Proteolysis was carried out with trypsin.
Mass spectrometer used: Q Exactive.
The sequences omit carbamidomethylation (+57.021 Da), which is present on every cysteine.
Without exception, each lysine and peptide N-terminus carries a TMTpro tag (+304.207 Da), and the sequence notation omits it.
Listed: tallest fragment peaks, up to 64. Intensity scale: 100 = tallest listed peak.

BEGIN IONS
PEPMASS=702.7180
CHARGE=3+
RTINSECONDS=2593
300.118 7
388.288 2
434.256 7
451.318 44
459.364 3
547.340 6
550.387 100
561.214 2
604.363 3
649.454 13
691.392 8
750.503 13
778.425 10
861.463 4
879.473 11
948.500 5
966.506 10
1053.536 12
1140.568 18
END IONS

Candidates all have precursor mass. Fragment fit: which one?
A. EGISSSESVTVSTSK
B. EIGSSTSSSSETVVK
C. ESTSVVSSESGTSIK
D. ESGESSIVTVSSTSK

The answer is EIGSSTSSSSETVVK, option B. b and y ions with a match: 5 for A, 13 for B, 2 for C and 2 for D.

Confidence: confident
What each peak is:
434.256 b1+
451.318 y1+
547.340 b2+
550.387 y2+
604.363 b3+
649.454 y3+
691.392 b4+
750.503 y4+
778.425 b5+
861.463 b6-H2O+
879.473 b6+
948.500 b7-H2O+
966.506 b7+
1053.536 b8+
1140.568 b9+